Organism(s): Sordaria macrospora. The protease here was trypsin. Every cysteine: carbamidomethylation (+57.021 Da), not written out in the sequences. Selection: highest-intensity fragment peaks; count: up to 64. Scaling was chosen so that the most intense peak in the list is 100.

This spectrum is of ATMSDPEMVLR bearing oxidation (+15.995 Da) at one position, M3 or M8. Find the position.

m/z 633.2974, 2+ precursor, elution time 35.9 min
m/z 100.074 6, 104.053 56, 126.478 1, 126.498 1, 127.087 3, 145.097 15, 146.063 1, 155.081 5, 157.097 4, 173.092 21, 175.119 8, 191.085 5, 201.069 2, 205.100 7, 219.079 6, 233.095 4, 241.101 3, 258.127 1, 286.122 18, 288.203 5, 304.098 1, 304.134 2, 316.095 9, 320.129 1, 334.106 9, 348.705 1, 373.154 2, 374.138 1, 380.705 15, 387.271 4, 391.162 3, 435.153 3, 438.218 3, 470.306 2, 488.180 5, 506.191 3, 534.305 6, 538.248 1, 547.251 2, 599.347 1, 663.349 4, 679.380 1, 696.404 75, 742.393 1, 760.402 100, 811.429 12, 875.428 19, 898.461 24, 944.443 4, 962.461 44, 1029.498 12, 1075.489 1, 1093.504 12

It sits on M8: ATMSDPEM[Oxidation]VLR. It is M8, and not M3, that fits y6 at 760.402, y7 at 875.428 and y8 at 962.461.

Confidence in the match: secure
Identified fragments: {"y1": 175.119, "y2": 288.203, "y3": 387.271, "y4": 534.305, "y5": 663.349, "y6": 760.402, "y6²⁺": 380.705, "y7": 875.428, "y7²⁺": 438.218, "y8": 962.461, "y9": 1093.504, "y9²⁺": 547.251, "b2": 173.092, "b3": 304.134, "b4": 391.162, "b5": 506.191, "y4-CH4SO": 470.306, "y5-CH4SO": 599.347, "y6-CH4SO": 696.404, "y6-H2O": 742.393, "y6-CH4SO²⁺": 348.705, "y7-CH4SO": 811.429, "y8-CH4SO": 898.461, "y8-H2O": 944.443, "y9-CH4SO": 1029.498, "y9-H2O": 1075.489, "y9-H2O²⁺": 538.248, "b2-H2O": 155.081, "b3-H2O": 286.122, "b4-H2O": 373.154, "b5-H2O": 488.180, "a2": 145.097, "int. MS-CO": 191.085, "int. MS-H2O": 201.069, "int. TM-CO": 205.100, "int. MS": 219.079, "int. TM": 233.095, "int. MSD-H2O": 316.095, "int. TMS": 320.129, "int. MSD": 334.106, "int. PEM[Oxidation]": 374.138, "int. TMSD": 435.153, "imm(M)": 104.053}